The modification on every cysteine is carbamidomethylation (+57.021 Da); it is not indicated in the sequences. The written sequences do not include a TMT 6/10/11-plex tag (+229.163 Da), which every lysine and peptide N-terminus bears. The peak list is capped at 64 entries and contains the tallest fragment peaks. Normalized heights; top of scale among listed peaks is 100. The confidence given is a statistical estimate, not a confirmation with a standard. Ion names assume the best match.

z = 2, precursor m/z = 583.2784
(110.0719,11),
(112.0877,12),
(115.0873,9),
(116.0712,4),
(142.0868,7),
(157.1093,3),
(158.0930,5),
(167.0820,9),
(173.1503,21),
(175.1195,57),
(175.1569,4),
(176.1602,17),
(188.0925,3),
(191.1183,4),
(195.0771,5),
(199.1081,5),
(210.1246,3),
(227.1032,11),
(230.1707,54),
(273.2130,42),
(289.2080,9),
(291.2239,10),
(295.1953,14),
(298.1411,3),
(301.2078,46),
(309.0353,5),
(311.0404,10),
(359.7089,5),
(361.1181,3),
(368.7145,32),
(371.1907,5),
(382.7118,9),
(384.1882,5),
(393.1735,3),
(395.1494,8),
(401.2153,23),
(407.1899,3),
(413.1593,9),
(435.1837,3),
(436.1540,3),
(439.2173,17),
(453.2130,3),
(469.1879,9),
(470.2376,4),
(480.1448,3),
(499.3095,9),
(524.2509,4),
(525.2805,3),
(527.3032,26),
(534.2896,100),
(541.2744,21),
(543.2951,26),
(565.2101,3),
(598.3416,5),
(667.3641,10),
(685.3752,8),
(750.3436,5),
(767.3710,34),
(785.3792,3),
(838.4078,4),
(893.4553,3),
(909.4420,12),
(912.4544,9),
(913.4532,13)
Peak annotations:
- y1, 175.1195
- y3, 401.2153
- b1, 301.2078
- b3, 527.3032
- b4, 598.3416
- y1-H2O, 157.1093
- y1-NH3, 158.0930
- y3-NH3, 384.1882
- y4-H3PO4, 470.2376
- y5-H3PO4, 541.2744
- y7-H3PO4, 767.3710
- b5-H3PO4, 667.3641
- b7-H3PO4, 893.4553
- a1, 273.2130
- a3, 499.3095
- p-H3PO4 2+, 534.2896
- int. PE-CO, 199.1081
- int. PE, 227.1032
- int. PEA, 298.1411
- imm(R-NH3), 112.0877
- intact tag, 230.1707
Sequence: APEAS(+79.97)PER (very strong)
Elemental formula: C43[13C]4H78N12[15N]O19P | Theoretical neutral mass: 1164.5379 Da | Mass error: +3.7 ppm | Bond coverage: 5 of 7 | Measured neutral mass: 1164.542 Da

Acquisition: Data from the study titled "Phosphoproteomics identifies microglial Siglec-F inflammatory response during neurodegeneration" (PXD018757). The sample was sourced from Mus musculus. Sample details: method: TMT labelled, phosphopeptide enrichment, LC-MS/MS. Protein cleavage by trypsin. Method used for fragmentation: HCD.